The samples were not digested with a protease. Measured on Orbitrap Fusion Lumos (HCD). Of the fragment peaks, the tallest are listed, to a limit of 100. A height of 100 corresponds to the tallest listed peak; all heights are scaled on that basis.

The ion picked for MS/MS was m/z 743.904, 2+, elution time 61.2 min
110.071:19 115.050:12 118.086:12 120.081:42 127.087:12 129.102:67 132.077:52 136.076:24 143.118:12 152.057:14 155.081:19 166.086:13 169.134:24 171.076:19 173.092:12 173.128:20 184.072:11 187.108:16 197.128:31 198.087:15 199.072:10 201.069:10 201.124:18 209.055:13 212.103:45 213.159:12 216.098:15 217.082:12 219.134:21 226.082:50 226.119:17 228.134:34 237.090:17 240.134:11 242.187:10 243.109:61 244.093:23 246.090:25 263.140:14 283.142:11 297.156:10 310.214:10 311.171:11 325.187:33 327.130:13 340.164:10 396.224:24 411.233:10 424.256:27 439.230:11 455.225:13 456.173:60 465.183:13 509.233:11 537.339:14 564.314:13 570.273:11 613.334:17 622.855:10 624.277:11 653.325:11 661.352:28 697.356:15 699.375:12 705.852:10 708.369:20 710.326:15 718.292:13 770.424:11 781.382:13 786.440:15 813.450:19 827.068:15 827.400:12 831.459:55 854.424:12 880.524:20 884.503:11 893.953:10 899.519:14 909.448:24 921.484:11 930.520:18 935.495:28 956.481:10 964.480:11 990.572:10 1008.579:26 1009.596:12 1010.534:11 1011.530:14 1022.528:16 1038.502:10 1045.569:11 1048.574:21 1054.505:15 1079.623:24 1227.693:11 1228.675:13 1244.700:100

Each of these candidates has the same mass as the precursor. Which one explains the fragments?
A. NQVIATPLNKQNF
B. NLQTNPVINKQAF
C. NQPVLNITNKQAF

C, sequence NQPVLNITNKQAF. Totals of matched b and y ions: 6 for A, 3 for B and 10 for C.

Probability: 0.99
What each peak is: y11 = 1244.700 | b2 = 243.109 | b2-NH3 = 226.082 | F immonium = 120.081 | int. QPV = 325.187 | y8 = 935.495 | int. PVLN = 424.256 | y9 = 1048.574 | y6 = 708.369 | int. PVLNI = 537.339 | y1 = 166.086 | b4 = 439.230 | y7^2 = 411.233 | int. PVL = 310.214 | b3 = 340.164 | y11^2 = 622.855